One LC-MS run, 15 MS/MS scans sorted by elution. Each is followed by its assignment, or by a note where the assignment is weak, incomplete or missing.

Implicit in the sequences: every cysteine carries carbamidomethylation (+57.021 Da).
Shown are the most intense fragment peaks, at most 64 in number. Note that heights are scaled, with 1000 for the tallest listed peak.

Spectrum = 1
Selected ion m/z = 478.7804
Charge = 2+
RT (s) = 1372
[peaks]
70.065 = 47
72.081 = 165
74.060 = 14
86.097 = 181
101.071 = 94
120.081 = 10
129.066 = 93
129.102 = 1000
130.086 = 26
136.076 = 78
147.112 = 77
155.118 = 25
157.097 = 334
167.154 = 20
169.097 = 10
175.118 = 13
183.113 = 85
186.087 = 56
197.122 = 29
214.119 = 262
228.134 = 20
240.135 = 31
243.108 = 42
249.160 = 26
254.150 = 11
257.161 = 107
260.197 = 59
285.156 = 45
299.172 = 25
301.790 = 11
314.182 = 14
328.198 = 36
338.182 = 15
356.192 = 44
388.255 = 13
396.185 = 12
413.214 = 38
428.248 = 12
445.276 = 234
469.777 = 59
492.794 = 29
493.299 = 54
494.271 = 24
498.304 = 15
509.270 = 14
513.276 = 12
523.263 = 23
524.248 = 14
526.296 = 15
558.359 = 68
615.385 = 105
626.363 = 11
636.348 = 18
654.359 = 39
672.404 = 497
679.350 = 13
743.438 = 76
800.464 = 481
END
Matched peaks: 147.112: y(1)+, 260.197: y(2)+, 388.255: y(3)+, 445.276: y(4)+, 558.359: y(5)+, 615.385: y(6)+, 672.404: y(7)+, 743.438: y(8)+, 800.464: y(9)+, 157.097: b(2)+, 214.119: b(3)+, 285.156: b(4)+, 130.086: y(1)-NH3+, 428.248: y(4)-NH3+, 494.271: b(7)-H2O+, 679.350: b(9)-H2O+, 129.102: a(2)+, 257.161: a(4)+, 469.777: p-H2O++, 129.066: internal GA, 186.087: internal GQ, 228.134: internal VGA, 243.108: internal GAGG, 299.172: internal IGQ, 356.192: internal GIGQ, 72.081: immonium V, 86.097: immonium L/I, 101.071: immonium Q
Interpretation: GVGAGGIGQIK 99%
Mods: none
Intensity explained: 85%
Stretches of unproven order: G1-V2

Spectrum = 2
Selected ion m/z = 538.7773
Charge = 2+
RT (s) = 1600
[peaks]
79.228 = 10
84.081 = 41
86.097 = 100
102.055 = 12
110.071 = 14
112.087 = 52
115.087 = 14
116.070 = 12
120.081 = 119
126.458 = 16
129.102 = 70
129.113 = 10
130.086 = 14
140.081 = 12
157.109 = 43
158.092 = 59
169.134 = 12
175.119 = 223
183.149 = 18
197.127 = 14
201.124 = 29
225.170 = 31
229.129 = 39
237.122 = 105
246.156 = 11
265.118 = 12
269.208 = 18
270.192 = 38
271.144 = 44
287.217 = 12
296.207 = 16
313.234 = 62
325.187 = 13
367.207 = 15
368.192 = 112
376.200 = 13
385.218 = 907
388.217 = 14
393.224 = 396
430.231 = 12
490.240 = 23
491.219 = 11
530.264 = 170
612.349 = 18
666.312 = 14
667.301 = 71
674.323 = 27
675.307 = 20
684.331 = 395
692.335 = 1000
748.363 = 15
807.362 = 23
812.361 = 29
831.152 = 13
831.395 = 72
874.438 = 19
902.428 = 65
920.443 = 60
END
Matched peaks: 175.119: y(1)+, 246.156: y(2)+, 393.224: y(3)+, 692.335: y(6)+, 807.362: y(7)+, 920.443: y(8)+, 270.192: b(2)+, 385.218: b(3)+, 684.331: b(6)+, 831.395: b(7)+, 902.428: b(8)+, 157.109: y(1)-H2O+, 158.092: y(1)-NH3+, 229.129: y(2)-NH3+, 376.200: y(3)-NH3+, 490.240: y(4)-H2O+, 491.219: y(4)-NH3+, 674.323: y(6)-H2O+, 675.307: y(6)-NH3+, 367.207: b(3)-H2O+, 368.192: b(3)-NH3+, 666.312: b(6)-H2O+, 667.301: b(6)-NH3+, 129.113: a(1)+, 874.438: a(8)+, 530.264: p-NH3++, 86.097: immonium L/I, 112.087: immonium R-NH3, 120.081: immonium F
Interpretation: RLDPSDFAR 99%
Mods: none
Intensity explained: 85%
Stretches of unproven order: P4-D6

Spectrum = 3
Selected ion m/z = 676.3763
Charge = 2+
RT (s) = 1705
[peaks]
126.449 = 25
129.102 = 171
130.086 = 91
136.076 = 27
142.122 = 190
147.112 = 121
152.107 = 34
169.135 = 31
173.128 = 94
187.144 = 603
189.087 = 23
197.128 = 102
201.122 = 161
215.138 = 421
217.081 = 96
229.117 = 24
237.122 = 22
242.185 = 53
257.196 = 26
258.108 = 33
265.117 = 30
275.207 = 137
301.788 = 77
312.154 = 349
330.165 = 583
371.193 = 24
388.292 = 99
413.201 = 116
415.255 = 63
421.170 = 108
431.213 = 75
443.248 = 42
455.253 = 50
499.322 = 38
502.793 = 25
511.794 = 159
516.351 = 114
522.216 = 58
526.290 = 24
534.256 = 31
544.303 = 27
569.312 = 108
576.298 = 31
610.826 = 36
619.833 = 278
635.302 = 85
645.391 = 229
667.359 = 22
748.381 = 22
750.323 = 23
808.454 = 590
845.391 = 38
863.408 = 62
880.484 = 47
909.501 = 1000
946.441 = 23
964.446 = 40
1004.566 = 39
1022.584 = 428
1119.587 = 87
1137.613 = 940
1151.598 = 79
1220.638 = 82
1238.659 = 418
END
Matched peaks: 147.112: y(1)+, 275.207: y(2)+, 388.292: y(3)+, 516.351: y(4)+, 645.391: y(5)+, 808.454: y(6)+, 909.501: y(7)+, 455.253: y(7)++, 1022.584: y(8)+, 511.794: y(8)++, 1137.613: y(9)+, 569.312: y(9)++, 1238.659: y(10)+, 619.833: y(10)++, 215.138: b(2)+, 330.165: b(3)+, 443.248: b(4)+, 129.102: y(1)-H2O+, 130.086: y(1)-NH3+, 257.196: y(2)-H2O+, 499.322: y(4)-NH3+, 1004.566: y(8)-H2O+, 502.793: y(8)-H2O++, 1220.638: y(10)-H2O+, 610.826: y(10)-H2O++, 197.128: b(2)-H2O+, 312.154: b(3)-H2O+, 526.290: b(5)-H2O+, 946.441: b(8)-H2O+, 187.144: a(2)+, 415.255: a(4)+, 189.087: internal TD-CO, 201.122: internal DL-CO, 217.081: internal TD, 229.117: internal DL, 237.122: internal TY-CO, 242.185: internal LK, 258.108: internal EQ, 265.117: internal TY, 371.193: internal EQL, 421.170: internal YEQ, 431.213: internal TDLT, 522.216: internal TYEQ, 534.256: internal YEQL, 136.076: immonium Y
Interpretation: ITDLTYEQLKK 99%
Mods: none
Intensity explained: 88%
Stretches of unproven order: none

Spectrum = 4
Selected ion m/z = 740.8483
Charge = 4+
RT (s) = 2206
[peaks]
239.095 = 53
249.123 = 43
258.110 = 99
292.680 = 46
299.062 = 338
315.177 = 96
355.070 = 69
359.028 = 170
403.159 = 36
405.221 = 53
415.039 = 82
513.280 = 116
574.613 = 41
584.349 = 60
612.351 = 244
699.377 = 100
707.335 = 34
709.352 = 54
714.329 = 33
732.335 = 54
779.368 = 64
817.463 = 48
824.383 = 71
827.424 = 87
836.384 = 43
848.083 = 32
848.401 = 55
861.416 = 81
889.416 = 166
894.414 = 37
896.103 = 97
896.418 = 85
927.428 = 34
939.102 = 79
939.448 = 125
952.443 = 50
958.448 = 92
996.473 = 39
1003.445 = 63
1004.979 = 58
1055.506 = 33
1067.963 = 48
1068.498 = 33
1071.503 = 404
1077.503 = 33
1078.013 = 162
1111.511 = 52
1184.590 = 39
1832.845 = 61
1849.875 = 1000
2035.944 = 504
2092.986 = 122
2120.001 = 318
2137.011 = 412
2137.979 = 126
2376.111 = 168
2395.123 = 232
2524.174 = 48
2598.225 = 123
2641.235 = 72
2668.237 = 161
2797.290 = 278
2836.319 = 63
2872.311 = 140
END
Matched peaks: 824.383: y(8)+, 1111.511: y(10)+, 315.177: b(3)+, 513.280: b(5)+, 612.351: b(6)+, 699.377: b(7)+, 827.424: b(8)+, 1071.503: b(10)+, 1184.590: b(11)+, 1849.875: b(16)+, 2035.944: b(17)+, 2137.011: b(18)+, 2598.225: b(22)+, 258.110: y(3)-H2O+, 2872.311: y(25)-NH3+, 405.221: b(8)-H2O++, 939.448: b(9)-NH3+, 1832.845: b(16)-NH3+, 2120.001: b(18)-NH3+, 2376.111: b(20)-H2O+, 2524.174: b(21)-NH3+, 2668.237: b(23)-NH3+, 2797.290: b(24)-NH3+, 584.349: a(6)+
Interpretation: ASRPTVSQEDLHRNEEWTKEFGSEGA 90%
Mods: none
Intensity explained: 61%
Stretches of unproven order: A1-R3, P4-T5, E9-D10, H12-E16, K19-G22, S23-A26

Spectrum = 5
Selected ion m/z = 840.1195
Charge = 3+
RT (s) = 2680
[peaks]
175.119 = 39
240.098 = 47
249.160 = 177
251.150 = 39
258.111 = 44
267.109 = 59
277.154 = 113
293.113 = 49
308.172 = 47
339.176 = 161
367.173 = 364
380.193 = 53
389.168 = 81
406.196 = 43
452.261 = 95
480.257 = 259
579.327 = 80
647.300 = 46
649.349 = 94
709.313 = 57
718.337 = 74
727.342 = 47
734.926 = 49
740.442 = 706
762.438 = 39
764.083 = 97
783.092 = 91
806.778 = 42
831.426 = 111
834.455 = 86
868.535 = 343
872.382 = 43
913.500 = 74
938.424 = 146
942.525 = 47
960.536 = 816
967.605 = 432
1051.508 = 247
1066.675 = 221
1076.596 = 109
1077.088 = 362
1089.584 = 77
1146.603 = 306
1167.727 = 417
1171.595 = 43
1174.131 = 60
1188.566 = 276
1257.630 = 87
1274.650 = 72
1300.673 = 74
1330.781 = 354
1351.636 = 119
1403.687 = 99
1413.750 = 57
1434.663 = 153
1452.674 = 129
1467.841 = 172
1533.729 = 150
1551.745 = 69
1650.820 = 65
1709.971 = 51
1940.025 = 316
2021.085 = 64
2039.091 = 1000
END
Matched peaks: 175.119: y(1)+, 740.442: y(7)+, 868.535: y(8)+, 967.605: y(9)+, 1066.675: y(10)+, 1167.727: y(11)+, 1330.781: y(12)+, 1467.841: y(13)+, 1709.971: y(15)+, 1940.025: y(17)+, 2039.091: y(18)+, 1076.596: y(19)++, 367.173: b(4)+, 480.257: b(5)+, 579.327: b(6)+, 938.424: b(9)+, 1051.508: b(10)+, 1188.566: b(11)+, 1351.636: b(12)+, 1452.674: b(13)+, 1551.745: b(14)+, 1650.820: b(15)+, 2021.085: y(18)-H2O+, 1434.663: b(13)-H2O+, 1533.729: b(14)-H2O+, 339.176: a(4)+, 452.261: a(5)+, 251.150: internal HI, 308.172: internal GHI, 380.193: internal EIH
Interpretation: TAGHIVDDEIHYTVVKPLQAGVR 99%
Mods: none
Intensity explained: 65%
Stretches of unproven order: T1-H4, P17-V22
Probable second peptide in the scan: LYEQGEPTINSLTSK/2 at m/z 840.43, with 277.154: b(2)+, 406.196: b(3)+, 649.349: y(6)+, 762.438: y(7)+, 960.536: y(9)+, 1089.584: y(10)+, 1146.603: y(11)+

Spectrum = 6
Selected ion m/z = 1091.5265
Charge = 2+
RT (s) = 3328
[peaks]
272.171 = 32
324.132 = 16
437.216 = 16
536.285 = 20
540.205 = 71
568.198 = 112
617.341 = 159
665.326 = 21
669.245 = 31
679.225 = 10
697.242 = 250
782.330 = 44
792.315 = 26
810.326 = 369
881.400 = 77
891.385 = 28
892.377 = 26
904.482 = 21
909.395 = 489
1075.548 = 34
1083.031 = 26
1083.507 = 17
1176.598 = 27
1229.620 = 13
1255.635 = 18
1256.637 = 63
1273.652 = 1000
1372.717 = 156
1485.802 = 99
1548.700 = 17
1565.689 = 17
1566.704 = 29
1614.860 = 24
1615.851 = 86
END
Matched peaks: 272.171: y(2)+, 617.341: y(5)+, 904.482: y(8)+, 1075.548: y(10)+, 1176.598: y(11)+, 1273.652: y(12)+, 1372.717: y(13)+, 1485.802: y(14)+, 1614.860: y(15)+, 568.198: b(5)+, 697.242: b(6)+, 810.326: b(7)+, 909.395: b(8)+, 1565.689: b(15)+, 1255.635: y(12)-H2O+, 1256.637: y(12)-NH3+, 679.225: b(6)-H2O+, 792.315: b(7)-H2O+, 891.385: b(8)-H2O+, 540.205: a(5)+, 669.245: a(6)+, 782.330: a(7)+, 881.400: a(8)+, 324.132: internal EGH, 437.216: internal GHEL, 1566.704: b(15)+ M+1
Interpretation: DEEGHELVPTGNSTVPTFPR 90%
Mods: none
Intensity explained: 93%
Stretches of unproven order: D1-H5, G11-N12, S13-V15, P16-F18, P19-R20

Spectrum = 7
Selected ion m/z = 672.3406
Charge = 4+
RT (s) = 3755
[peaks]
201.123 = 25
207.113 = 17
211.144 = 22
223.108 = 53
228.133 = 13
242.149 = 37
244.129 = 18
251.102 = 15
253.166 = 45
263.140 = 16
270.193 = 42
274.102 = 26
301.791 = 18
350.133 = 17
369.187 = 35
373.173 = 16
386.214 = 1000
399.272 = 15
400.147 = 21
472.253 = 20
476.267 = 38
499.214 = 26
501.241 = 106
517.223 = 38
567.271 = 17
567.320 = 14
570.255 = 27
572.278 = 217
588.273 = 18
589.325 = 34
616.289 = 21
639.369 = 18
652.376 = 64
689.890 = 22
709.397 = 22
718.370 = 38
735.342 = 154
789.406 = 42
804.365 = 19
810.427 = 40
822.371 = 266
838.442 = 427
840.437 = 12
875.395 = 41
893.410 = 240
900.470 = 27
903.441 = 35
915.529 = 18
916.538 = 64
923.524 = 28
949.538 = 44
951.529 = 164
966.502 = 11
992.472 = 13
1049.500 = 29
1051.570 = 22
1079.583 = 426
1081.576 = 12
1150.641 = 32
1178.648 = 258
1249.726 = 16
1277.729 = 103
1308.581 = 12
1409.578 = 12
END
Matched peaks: 386.214: y(4)+, 501.241: y(5)+, 572.278: y(6)+, 735.342: y(7)+, 822.371: y(8)+, 893.410: y(9)+, 992.472: y(10)+, 1049.500: y(11)+, 1308.581: y(14)+, 270.193: b(2)+, 652.376: b(6)+, 709.397: b(7)+, 838.442: b(8)+, 951.529: b(9)+, 476.267: b(9)++, 1079.583: b(10)+, 1178.648: b(11)+, 1277.729: b(12)+, 639.369: b(12)++, 689.890: b(13)++, 369.187: y(4)-NH3+, 804.365: y(8)-H2O+, 875.395: y(9)-H2O+, 253.166: b(2)-NH3+, 810.427: b(16)-H2O++, 923.524: a(9)+, 1249.726: a(12)+, 201.123: internal VT, 211.144: internal PL, 223.108: internal SY-CO, 228.133: internal QV, 242.149: internal LQ, 244.129: internal SGV, 251.102: internal SY, 274.102: internal TGD, 350.133: internal YAD, 373.173: internal VTGD
Interpretation: LRPLGDGELQVVTGDSGVASYADPGGR 99%
Mods: none
Intensity explained: 86%
Stretches of unproven order: L1-R2, P3-D6, G14-S16, P24-R27

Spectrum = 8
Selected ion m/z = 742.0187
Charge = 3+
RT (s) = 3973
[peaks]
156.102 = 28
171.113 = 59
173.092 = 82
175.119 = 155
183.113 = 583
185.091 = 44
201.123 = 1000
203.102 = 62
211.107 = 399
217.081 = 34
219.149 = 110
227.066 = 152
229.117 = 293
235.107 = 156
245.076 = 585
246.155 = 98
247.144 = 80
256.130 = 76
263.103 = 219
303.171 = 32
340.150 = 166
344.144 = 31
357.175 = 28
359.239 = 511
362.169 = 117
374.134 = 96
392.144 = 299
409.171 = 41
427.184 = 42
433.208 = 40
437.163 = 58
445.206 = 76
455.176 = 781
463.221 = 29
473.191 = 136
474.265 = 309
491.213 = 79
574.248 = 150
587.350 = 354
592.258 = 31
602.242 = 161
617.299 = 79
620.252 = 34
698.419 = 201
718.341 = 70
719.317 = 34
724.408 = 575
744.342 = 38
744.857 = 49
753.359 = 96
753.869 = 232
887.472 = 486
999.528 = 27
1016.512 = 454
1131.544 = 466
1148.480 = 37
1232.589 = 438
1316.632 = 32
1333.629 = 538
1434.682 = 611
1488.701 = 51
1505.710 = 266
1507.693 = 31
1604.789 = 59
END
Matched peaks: 175.119: y(1)+, 246.155: y(2)+, 359.239: y(3)+, 474.265: y(4)+, 587.350: y(5)+, 724.408: y(6)+, 887.472: y(7)+, 1016.512: y(8)+, 1131.544: y(9)+, 1232.589: y(10)+, 1333.629: y(11)+, 1434.682: y(12)+, 1505.710: y(13)+, 753.359: y(13)++, 1604.789: y(14)+, 229.117: b(2)+, 473.191: b(4)+, 620.252: b(5)+, 719.317: b(6)+, 1488.701: y(13)-NH3+, 744.857: y(13)-NH3++, 211.107: b(2)-H2O+, 340.150: b(3)-H2O+, 455.176: b(4)-H2O+, 602.242: b(5)-H2O+, 201.123: a(2)+, 592.258: a(5)+, 171.113: internal VA, 173.092: internal AT, 185.091: internal TT-H2O, 203.102: internal TT, 217.081: internal TD, 219.149: internal FV-CO, 227.066: internal ED-H2O, 235.107: internal DF-CO, 245.076: internal ED, 247.144: internal FV, 263.103: internal DF, 344.144: internal VED, 362.169: internal DFV, 374.134: internal EDF-H2O, 392.144: internal EDF, 433.208: internal DFVA, 491.213: internal VEDF
Interpretation: EVEDFVATTTDEYHLDLAR 99%
Mods: none
Intensity explained: 85%
Stretches of unproven order: E1-V2, E3-D4

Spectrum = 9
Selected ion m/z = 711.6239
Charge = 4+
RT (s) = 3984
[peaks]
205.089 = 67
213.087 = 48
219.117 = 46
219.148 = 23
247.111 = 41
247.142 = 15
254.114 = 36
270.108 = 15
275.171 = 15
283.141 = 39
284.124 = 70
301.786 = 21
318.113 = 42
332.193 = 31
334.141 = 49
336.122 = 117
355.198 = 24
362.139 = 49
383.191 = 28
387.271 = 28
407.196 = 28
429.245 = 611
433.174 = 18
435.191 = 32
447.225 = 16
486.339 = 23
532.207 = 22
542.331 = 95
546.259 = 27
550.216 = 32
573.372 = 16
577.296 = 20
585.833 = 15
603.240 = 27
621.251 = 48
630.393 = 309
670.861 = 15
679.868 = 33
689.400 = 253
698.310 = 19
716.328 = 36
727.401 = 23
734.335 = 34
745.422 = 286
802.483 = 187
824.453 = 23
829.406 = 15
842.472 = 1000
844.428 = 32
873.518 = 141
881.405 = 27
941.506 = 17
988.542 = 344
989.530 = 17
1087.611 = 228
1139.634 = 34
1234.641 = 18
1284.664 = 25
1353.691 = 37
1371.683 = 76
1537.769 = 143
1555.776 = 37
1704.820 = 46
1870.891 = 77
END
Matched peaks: 387.271: y(3)+, 486.339: y(4)+, 573.372: y(5)+, 630.393: y(6)+, 745.422: y(7)+, 842.472: y(8)+, 1139.634: y(11)+, 334.141: b(3)+, 716.328: b(7)+, 829.406: b(8)+, 1704.820: b(16)+, 727.401: y(7)-H2O+, 824.453: y(8)-H2O+, 698.310: b(7)-H2O+, 1870.891: b(18)-H2O+, 270.108: internal PDG, 284.124: internal GEP, 383.191: internal PADV
Interpretation: FGEPADVLSVHQHSISPSLPDGSVLVR 90%
Mods: none
Intensity explained: 39%
Stretches of unproven order: F1-E3, P4-V7, S9-S16, P17-L19, L25-R27
Probable second peptide in the scan: STM(ox)VDAIFIPGGAK/2 at m/z 711.87, with 275.171: y(3)+, 332.193: y(4)+, 336.122: b(3)+, 429.245: y(5)+, 435.191: b(4)+, 542.331: y(6)+, 550.216: b(5)+, 621.251: b(6)+, 689.400: y(7)+, 734.335: b(7)+, 802.483: y(8)+, 873.518: y(9)+, 881.405: b(8)+, 988.542: y(10)+, 1087.611: y(11)+, 1234.641: y(12)+

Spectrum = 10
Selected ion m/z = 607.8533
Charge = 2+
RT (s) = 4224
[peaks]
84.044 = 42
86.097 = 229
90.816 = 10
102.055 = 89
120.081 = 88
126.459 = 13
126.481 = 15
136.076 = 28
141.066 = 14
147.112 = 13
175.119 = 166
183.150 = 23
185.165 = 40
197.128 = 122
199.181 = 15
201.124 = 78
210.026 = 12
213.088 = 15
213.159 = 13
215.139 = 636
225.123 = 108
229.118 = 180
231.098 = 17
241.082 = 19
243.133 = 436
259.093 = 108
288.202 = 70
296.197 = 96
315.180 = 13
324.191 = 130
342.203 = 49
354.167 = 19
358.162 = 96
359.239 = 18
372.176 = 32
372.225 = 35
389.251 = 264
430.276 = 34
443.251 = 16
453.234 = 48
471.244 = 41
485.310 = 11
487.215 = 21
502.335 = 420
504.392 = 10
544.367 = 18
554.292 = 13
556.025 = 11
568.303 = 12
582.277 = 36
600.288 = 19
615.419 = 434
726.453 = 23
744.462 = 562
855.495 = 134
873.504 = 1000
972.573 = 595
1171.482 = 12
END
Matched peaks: 175.119: y(1)+, 288.202: y(2)+, 389.251: y(3)+, 502.335: y(4)+, 615.419: y(5)+, 744.462: y(6)+, 873.504: y(7)+, 972.573: y(8)+, 243.133: b(2)+, 342.203: b(3)+, 471.244: b(4)+, 600.288: b(5)+, 372.225: y(3)-NH3+, 485.310: y(4)-NH3+, 726.453: y(6)-H2O+, 855.495: y(7)-H2O+, 225.123: b(2)-H2O+, 324.191: b(3)-H2O+, 453.234: b(4)-H2O+, 582.277: b(5)-H2O+, 102.055: a(1)+, 215.139: a(2)+, 443.251: a(4)+, 185.165: internal LV-CO, 201.124: internal VE-CO, 213.159: internal LV, 229.118: internal VE, 231.098: internal EE-CO, 241.082: internal EE-H2O, 259.093: internal EE, 354.167: internal EEI-H2O, 358.162: internal VEE, 372.176: internal EEI, 84.044: immonium E-H2O, 86.097: immonium L/I
Interpretation: ELVEEIITLR 99%
Mods: none
Intensity explained: 91%
Stretches of unproven order: E1-L2

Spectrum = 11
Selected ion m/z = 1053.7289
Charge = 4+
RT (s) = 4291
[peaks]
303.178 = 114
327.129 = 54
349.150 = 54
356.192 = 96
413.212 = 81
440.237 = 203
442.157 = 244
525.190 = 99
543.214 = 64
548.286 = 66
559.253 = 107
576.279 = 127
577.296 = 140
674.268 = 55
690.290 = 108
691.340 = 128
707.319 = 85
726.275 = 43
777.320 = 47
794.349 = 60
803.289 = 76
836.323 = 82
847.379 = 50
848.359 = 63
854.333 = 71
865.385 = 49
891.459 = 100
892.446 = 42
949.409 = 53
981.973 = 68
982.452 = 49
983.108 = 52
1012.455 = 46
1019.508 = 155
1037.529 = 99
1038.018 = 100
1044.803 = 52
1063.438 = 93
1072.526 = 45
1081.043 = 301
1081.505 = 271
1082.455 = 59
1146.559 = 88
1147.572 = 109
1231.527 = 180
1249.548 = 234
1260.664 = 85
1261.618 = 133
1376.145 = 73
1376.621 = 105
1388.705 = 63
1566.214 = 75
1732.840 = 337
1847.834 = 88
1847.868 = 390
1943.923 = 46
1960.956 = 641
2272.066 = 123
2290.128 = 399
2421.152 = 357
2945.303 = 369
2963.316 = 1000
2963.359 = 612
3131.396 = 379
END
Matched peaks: 303.178: y(2)+, 440.237: y(3)+, 577.296: y(4)+, 691.340: y(5)+, 891.459: y(7)+, 1019.508: y(8)+, 1147.572: y(9)+, 1260.664: y(10)+, 1388.705: y(11)+, 1732.840: y(14)+, 1847.868: y(15)+, 1960.956: y(16)+, 1037.529: y(17)++, 1081.043: y(18)++, 2290.128: y(19)+, 2421.152: y(20)+, 1261.618: y(21)++, 1376.145: y(23)++, 2963.359: y(25)+, 3131.396: y(27)+, 1566.214: y(27)++, 356.192: b(3)+, 413.212: b(4)+, 576.279: b(5)+, 707.319: b(6)+, 794.349: b(7)+, 865.385: b(8)+, 1249.548: b(12)+, 1943.923: y(16)-NH3+, 1072.526: y(18)-NH3++, 2945.303: y(25)-H2O+, 559.253: b(5)-NH3+, 690.290: b(6)-NH3+, 777.320: b(7)-NH3+, 847.379: b(8)-H2O+, 848.359: b(8)-NH3+, 949.409: b(9)-NH3+, 1063.438: b(10)-H2O+, 1231.527: b(12)-H2O+, 548.286: a(5)+, 327.129: internal PDN, 349.150: internal QGY, 442.157: internal PDND
Interpretation: NIQGYMSATDPAPDNDTMESLIDTNEQLQQSLNHHQR 99%
Mods: none
Intensity explained: 73%
Stretches of unproven order: N1-Q3, T9-D10, P11-A12, P13-D14, N15-D16, T24-E26, S31-L32, Q36-R37

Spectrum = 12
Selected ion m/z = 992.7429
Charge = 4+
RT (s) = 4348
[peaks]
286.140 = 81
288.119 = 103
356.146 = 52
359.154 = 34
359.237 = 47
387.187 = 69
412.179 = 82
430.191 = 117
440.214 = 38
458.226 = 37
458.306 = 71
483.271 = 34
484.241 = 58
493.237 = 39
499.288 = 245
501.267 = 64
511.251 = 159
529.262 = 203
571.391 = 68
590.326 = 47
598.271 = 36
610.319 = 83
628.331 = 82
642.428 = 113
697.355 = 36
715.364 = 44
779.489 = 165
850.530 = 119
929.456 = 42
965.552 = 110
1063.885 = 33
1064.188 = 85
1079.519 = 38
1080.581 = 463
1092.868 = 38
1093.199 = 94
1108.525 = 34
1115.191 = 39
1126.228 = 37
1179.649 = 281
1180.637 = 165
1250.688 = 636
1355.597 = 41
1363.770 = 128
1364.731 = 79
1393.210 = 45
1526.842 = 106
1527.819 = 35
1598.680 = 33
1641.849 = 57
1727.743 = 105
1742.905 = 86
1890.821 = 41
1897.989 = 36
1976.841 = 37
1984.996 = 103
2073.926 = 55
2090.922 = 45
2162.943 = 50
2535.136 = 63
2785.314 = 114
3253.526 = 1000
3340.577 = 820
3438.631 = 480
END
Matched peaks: 359.237: y(3)+, 458.306: y(4)+, 571.391: y(5)+, 642.428: y(6)+, 779.489: y(7)+, 850.530: y(8)+, 965.552: y(9)+, 483.271: y(9)++, 1080.581: y(10)+, 1179.649: y(11)+, 590.326: y(11)++, 1250.688: y(12)+, 1363.770: y(13)+, 1526.842: y(14)+, 1641.849: y(15)+, 1742.905: y(16)+, 2785.314: y(28)+, 3253.526: y(32)+, 3340.577: y(33)+, 430.191: b(5)+, 529.262: b(6)+, 628.331: b(7)+, 715.364: b(8)+, 412.179: b(5)-H2O+, 511.251: b(6)-H2O+, 610.319: b(7)-H2O+, 697.355: b(8)-H2O+, 501.267: a(6)+, 286.140: internal GEV, 288.119: internal TGE, 356.146: internal PEE, 359.154: internal ATGE, 387.187: internal TGEV
Interpretation: AATGEVVSPEELGGGAM(ox)HSSVSGVTDYLAVDDAHAIVLAR 90%
Mods: oxidation on M17
Intensity explained: 71%
Stretches of unproven order: A1-E5, P9-L12, G13-V24, L38-R40

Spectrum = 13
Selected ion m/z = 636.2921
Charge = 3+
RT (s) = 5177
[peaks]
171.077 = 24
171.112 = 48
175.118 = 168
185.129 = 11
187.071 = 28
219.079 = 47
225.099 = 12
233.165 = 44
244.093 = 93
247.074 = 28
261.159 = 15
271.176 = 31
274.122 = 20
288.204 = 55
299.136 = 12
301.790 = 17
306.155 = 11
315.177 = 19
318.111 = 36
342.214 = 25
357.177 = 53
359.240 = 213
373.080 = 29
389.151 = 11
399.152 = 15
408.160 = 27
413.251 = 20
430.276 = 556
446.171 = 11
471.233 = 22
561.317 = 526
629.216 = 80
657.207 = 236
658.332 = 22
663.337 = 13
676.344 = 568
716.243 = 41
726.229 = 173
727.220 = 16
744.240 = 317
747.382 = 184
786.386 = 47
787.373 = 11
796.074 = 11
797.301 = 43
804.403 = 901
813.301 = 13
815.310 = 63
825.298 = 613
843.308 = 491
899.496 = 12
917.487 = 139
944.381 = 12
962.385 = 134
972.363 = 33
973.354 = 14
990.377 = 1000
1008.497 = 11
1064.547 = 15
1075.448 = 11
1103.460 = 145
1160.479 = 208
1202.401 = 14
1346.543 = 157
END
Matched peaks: 175.118: y(1)+, 561.317: y(4)+, 747.382: y(5)+, 804.403: y(6)+, 1103.460: b(9)+, 1160.479: b(10)+, 1346.543: b(11)+, 786.386: y(6)-H2O+, 787.373: y(6)-NH3+, 1075.448: a(9)+
Interpretation: M(ox)VYTGAWYDGWETRR 20%; TAYEASASYACEATAAIR at M+1 5%
The fragments do not clearly separate these candidates.

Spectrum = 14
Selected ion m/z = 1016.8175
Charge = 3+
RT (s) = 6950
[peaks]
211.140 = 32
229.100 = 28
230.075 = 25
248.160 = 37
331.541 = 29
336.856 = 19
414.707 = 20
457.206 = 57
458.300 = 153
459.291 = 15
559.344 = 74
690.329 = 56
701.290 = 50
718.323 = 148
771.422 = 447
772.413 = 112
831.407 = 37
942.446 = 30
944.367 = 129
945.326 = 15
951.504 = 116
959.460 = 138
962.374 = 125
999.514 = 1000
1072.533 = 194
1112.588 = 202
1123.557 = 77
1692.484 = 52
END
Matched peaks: 248.160: y(2)+, 458.300: y(4)+, 559.344: y(5)+, 771.422: y(7)+, 999.514: y(9)+, 1112.588: y(10)+, 962.374: b(10)+, 944.367: b(10)-H2O+, 229.100: internal PM, 230.075: internal ND
Interpretation: GESGANDSMIPLM(ox)DNFLQIPMPDTPLTK 85%
Mods: oxidation on M13
Intensity explained: 65%
Stretches of unproven order: G1-I10, P11-Q18, P20-M21, P22-D23, P25-L26, T27-K28

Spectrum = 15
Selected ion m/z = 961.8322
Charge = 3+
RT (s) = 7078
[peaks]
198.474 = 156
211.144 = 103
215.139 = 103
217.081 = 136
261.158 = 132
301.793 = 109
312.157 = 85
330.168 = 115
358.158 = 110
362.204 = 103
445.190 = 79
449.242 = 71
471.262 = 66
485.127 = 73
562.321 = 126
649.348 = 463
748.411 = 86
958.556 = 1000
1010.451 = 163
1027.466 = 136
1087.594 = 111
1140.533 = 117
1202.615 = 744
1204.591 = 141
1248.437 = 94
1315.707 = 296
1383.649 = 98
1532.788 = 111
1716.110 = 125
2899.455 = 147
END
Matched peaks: 261.158: y(2)+, 362.204: y(3)+, 562.321: y(5)+, 649.348: y(6)+, 748.411: y(7)+, 958.556: y(9)+, 1087.594: y(10)+, 1202.615: y(11)+, 1315.707: y(12)+, 215.139: b(2)+, 330.168: b(3)+, 1027.466: b(9)+, 471.262: y(9)-NH3++, 312.157: b(3)-H2O+, 1010.451: b(9)-NH3+, 211.144: internal PL, 217.081: internal TD, 358.158: internal ELD, 445.190: internal SELD, 449.242: internal TSFL
Interpretation: ITDFTNTSFLVLSELDEPLVSSLTNK 90%
Mods: none
Intensity explained: 78%
Stretches of unproven order: I1-T2, F4-F9, L10-E14, P18-L19, S22-L23, N25-K26

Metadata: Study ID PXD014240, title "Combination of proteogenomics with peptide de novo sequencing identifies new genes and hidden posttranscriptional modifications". The biological material was derived from Sordaria macrospora. Sample details: strain: R19027 (wild type); genotype: wild type; genome: PRJNA391581; material: mycelium; time: 7 days; medium: BMM liquid medium; method: trypsin digestion, pH 8. Proteolysis: trypsin.